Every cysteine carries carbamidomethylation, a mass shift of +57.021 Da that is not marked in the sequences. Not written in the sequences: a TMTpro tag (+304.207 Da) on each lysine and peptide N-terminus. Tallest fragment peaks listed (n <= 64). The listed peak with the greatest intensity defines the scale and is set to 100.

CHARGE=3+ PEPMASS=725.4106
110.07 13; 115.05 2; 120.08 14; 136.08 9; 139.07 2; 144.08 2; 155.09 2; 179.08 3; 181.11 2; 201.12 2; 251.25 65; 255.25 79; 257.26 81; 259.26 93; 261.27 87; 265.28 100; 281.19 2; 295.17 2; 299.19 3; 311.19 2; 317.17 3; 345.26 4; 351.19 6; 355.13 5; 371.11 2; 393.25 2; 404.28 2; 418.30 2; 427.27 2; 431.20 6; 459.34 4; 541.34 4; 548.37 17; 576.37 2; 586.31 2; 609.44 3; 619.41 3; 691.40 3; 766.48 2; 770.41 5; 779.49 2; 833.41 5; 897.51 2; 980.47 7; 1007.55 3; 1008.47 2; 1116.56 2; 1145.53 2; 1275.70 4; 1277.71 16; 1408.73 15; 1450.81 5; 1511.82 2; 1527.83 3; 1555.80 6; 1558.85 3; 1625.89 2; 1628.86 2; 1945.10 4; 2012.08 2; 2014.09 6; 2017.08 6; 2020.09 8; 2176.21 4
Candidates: {"KDYFDMFAPK": "high, 90%"}
Elemental formula: C84[13C]21H159N15[15N]6O25S
Calculated monoisotopic mass: 2173.2063 Da
Bonds covered: 4 of 9
Measured neutral mass: 2173.210 Da
Order not fixed by the main ion series: K1-D5, P9-K10
Peak annotations: y2 (548.37), y3 (619.41), y4 (766.48), y5 (897.51), b5 (1277.71), b6 (1408.73), b7 (1555.80), imm. F (120.08), imm. Y (136.08)

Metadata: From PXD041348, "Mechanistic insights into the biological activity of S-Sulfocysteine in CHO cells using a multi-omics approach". Sample organism: Cricetulus griseus. The sample: run type: fraction series; strain: CHO-K1 GS; material: cells; extract: tryptic peptides, high pH reversed-phase fraction; fraction: fraction 4. Protein cleavage by trypsin. Measurements were performed with timsTOF Pro as the instrument.